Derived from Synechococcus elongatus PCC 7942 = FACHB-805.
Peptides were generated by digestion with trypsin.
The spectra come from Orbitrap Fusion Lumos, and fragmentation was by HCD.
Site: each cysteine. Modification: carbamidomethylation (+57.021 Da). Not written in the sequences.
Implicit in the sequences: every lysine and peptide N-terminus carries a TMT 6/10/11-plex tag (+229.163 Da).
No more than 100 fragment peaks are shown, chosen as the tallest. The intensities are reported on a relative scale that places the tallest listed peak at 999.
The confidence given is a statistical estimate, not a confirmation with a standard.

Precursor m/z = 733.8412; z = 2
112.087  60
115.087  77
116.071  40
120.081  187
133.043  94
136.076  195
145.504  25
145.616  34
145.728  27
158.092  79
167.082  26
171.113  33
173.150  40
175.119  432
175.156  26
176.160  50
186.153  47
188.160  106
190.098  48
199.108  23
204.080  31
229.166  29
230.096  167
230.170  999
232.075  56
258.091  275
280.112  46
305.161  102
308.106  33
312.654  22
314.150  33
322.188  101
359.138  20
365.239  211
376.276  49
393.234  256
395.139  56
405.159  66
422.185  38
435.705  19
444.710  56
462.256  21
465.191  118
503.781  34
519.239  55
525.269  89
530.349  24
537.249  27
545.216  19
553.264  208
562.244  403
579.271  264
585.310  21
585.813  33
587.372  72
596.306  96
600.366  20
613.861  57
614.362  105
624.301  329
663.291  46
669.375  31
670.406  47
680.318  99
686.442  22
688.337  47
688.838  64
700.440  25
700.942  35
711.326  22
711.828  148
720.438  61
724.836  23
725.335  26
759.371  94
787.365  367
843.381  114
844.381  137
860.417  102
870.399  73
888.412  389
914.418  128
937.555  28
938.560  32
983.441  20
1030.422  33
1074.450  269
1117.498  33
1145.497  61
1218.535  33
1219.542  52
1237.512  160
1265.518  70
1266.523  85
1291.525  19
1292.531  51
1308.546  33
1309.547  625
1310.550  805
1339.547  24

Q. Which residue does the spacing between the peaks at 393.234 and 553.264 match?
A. The gap equals 160.030 and corresponds to cysteine (C) with carbamidomethylation, which has a residue mass of 160.031.

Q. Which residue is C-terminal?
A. Arginine (R).

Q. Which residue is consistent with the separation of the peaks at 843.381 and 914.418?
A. The spacing of 71.037 matches alanine (A), whose residue mass is 71.037.

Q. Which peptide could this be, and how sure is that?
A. YCAYTPCFR, 0.99

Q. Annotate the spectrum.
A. {"R-NH3 immonium": 112.087, "F immonium": 120.081, "C(cam) immonium": 133.043, "Y immonium": 136.076, "y1-NH3": 158.092, "internal TP-CO": 171.113, "y1": 175.119, "internal TP": 199.108, "internal CA-CO": 204.080, "internal PC-CO": 230.096, "cleaved tag": 230.170, "internal CA": 232.075, "internal PC": 258.091, "internal CF-CO": 280.112, "y2-NH3": 305.161, "internal CF": 308.106, "y2": 322.188, "internal TPC": 359.138, "a1": 365.239, "b1": 393.234, "internal CAY": 395.139, "internal PCF": 405.159, "y3-NH3": 465.191, "a2": 525.269, "b2": 553.264, "y4-NH3": 562.244, "y4": 579.271, "a3": 596.306, "b3": 624.301, "y5-NH3": 663.291, "y5": 680.318, "p-H2O++": 724.836, "p-NH3++": 725.335, "a4": 759.371, "b4": 787.365, "y6": 843.381, "a5": 860.417, "b5-H2O": 870.399, "b5": 888.412, "y7": 914.418, "y8": 1074.450, "a7": 1117.498, "b7": 1145.497}

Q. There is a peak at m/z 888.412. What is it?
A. Ion b5 is the peak at m/z 888.412: the first 5 residues (YCAYT), charge 1+.

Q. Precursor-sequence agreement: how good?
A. Error -0.5 ppm vs. calculated m/z 733.8415.